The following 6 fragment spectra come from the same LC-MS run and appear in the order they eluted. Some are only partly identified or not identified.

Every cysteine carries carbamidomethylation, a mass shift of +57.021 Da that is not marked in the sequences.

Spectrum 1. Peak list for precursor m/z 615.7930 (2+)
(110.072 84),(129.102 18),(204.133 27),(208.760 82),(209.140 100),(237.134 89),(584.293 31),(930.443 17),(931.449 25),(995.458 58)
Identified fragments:
204.13: y2
237.13: b2
129.10: y1-H2O
209.14: a2
110.07: immonium H
Likeliest peptide: HVVQM(+15.99)ETGEGK (about even)

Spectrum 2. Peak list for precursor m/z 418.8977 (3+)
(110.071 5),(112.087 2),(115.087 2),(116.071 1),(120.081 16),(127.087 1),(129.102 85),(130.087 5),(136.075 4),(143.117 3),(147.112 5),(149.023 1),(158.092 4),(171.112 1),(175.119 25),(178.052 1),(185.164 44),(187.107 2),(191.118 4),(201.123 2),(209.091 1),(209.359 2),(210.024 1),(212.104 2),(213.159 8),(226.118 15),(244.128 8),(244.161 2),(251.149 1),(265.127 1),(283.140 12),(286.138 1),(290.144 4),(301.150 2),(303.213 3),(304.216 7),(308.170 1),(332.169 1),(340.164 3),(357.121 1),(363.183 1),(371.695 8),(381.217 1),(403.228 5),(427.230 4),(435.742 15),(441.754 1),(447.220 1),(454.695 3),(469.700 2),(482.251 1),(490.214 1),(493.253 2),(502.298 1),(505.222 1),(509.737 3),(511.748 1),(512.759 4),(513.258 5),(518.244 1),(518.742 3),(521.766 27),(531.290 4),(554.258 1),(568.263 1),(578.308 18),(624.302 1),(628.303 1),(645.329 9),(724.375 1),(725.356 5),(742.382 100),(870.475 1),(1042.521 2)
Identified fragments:
175.12: y1
290.14: y2
403.23: y3
531.29: y4
645.33: y5
742.38: y6
371.70: y6 2+
870.48: y7
435.74: y7 2+
493.25: y8 2+
1042.52: y9
521.77: y9 2+
578.31: y10 2+
213.16: b2
158.09: y1-NH3
628.30: y5-NH3
724.38: y6-H2O
725.36: y6-NH3
363.18: y6-NH3 2+
427.23: y7-NH3 2+
512.76: y9-H2O 2+
185.16: a2
143.12: int. LG-CO
171.11: int. LG
212.10: int. PN
244.13: int. DK
286.14: int. LGD
301.15: int. GDK
340.16: int. PNQ
112.09: immonium R-NH3
Likeliest peptide: VLGDKPNQLDR (almost certain)
Mods: none; Theoretical neutral mass: 1253.6728 Da; Mass error: -1.2 ppm; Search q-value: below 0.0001; Species: Amycolatopsis mediterranei; Order taken from the database: none

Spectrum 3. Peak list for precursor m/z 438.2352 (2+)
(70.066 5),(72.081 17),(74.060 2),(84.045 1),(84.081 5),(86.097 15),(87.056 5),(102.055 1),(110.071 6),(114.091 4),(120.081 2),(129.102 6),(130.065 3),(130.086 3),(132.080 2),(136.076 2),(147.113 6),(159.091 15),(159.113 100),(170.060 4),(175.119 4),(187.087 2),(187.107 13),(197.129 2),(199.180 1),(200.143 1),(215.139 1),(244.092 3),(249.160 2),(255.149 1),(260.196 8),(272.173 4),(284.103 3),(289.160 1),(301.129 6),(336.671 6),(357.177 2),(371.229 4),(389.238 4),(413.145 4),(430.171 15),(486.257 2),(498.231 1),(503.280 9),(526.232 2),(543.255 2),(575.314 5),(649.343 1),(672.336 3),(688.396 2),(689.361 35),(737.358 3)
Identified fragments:
147.11: y1
260.20: y2
389.24: y3
503.28: y4
689.36: y5
187.11: b2
129.10: y1-H2O
130.09: y1-NH3
371.23: y3-H2O
486.26: y4-NH3
672.34: y5-NH3
336.67: y5-NH3 2+
159.11: a2
244.09: int. NE
301.13: int. WN
357.18: int. NEL
430.17: int. WNE
543.26: int. WNEL
72.08: immonium V
84.05: immonium E-H2O
84.08: immonium K-NH3
86.10: immonium L/I
87.06: immonium N
102.06: immonium E
159.09: immonium W
Likeliest peptide: SVWNELK (almost certain)
Mods: none; Theoretical neutral mass: 874.4549 Da; Mass error: +1.1 ppm; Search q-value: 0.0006; Species: Amycolatopsis mediterranei; Order taken from the database: S1-V2

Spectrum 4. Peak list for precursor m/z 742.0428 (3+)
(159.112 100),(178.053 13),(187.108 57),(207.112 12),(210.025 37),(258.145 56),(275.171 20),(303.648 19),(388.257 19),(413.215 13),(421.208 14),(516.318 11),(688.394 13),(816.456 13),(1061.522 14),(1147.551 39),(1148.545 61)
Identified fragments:
275.17: y3
388.26: y4
516.32: y5
688.39: y7
816.46: y8
1147.55: y11
187.11: b2
258.15: b3
421.21: b4
159.11: a2
Likeliest peptide: SVAYVTSANALSDEQTAQLGAK (highly likely)
Mods: none; Theoretical neutral mass: 2223.1019 Da; Mass error: +2.1 ppm; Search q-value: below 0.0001; Species: Amycolatopsis mediterranei; Order taken from the database: S1-V2, V5-L11, S12-E14, T16-A17, G20-K22

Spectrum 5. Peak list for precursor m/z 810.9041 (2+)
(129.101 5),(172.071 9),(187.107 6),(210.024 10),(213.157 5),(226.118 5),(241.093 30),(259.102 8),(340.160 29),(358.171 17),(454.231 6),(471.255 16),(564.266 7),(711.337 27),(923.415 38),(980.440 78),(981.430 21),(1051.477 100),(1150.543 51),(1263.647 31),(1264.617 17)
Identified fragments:
564.27: y6
711.34: y7
923.42: y9
980.44: y10
1051.48: y11
1150.54: y12
172.07: b2
259.10: b3
358.17: b4
471.26: b5
241.09: b3-H2O
340.16: b4-H2O
454.23: b5-NH3
187.11: int. SV
213.16: int. VL
226.12: int. AGP
Likeliest peptide: NGSVLVAGPDFGTGSSR (almost certain)
Mods: none; Theoretical neutral mass: 1619.7903 Da; Mass error: +2.0 ppm; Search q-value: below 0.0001; Species: Amycolatopsis mediterranei; Order taken from the database: N1-G2, P9-D10, G12-R17

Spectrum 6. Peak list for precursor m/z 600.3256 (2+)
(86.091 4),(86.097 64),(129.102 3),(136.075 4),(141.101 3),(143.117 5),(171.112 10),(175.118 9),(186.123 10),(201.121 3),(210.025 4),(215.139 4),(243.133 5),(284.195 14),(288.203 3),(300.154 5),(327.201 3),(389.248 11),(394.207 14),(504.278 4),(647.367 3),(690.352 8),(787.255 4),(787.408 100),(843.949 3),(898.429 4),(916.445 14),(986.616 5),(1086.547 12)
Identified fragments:
175.12: y1
389.25: y3
504.28: y4
690.35: y5
787.41: y6
394.21: y6 2+
916.45: y7
1086.55: y9
171.11: b2
284.20: b3
898.43: y7-H2O
143.12: a2
215.14: int. IT
243.13: int. LE
300.15: int. GLE
86.10: immonium L/I
Likeliest peptide: LGLEPWDITR (almost certain)
Mods: none; Theoretical neutral mass: 1198.6346 Da; Mass error: +1.7 ppm; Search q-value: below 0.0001; Species: Amycolatopsis mediterranei; Order taken from the database: I8-T9

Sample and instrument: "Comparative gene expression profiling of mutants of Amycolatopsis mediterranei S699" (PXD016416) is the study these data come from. The origin of the sample is Amycolatopsis mediterranei S699. Cells lysed in SDS/DTT buffer with heat-freeze cycles and bead beating, acetone/TCA precipitation, trypsin digestion (in-solution or in-gel), nanoLC C18 reversed-phase with data-dependent MS/MS on an Orbitrap. The sample: material: cells. Proteins were cut into peptides with trypsin. The experiment used Q Exactive as its mass spectrometer.